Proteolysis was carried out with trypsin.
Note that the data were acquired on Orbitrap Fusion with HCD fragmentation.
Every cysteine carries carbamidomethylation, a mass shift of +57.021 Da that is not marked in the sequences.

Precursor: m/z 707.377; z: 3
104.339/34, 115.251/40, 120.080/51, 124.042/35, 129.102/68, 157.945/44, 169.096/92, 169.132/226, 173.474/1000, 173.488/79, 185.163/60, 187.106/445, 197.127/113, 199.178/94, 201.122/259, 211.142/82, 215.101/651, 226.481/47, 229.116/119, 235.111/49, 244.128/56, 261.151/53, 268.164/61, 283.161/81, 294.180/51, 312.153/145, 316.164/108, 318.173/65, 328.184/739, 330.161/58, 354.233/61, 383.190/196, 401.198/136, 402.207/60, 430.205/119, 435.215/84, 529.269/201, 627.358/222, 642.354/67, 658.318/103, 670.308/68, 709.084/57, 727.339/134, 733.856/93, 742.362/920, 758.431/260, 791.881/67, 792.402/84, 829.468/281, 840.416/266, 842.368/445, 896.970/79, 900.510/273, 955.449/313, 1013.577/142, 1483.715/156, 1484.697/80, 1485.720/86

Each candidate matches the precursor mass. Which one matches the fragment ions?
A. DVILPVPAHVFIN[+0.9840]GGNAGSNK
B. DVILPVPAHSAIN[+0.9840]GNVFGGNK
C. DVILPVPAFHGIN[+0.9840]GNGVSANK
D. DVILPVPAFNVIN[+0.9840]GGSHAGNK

It's D: DVILPVPAFNVIN[+0.9840]GGSHAGNK. The counts of b and y ions that match are 8 for A, 10 for B, 8 for C and 12 for D.

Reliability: 99%
Peaks accounted for: y15++ (742.362); b3+ (328.184); b2+ (215.101); a2+ (187.106); y9+ (842.368); y10+ (955.449); y17++ (840.416); internal IN[+0.9840]-CO (201.122); internal PV-CO (169.132); internal PAFNV (529.269); y15+ (1483.715); y8+ (727.339); internal IN[+0.9840] (229.116); internal PAFN (430.205); internal PV (197.127); internal PAF (316.164); y13++ (658.318); y15-NH3++ (733.856); internal PA (169.096); internal LP (211.142); y18++ (896.970); y1-H2O+ (129.102); internal PAFNVI (642.354); y3+ (318.173); internal VPA (268.164); y2-NH3+ (244.128); y2+ (261.151); F immonium (120.080); internal PVP (294.180)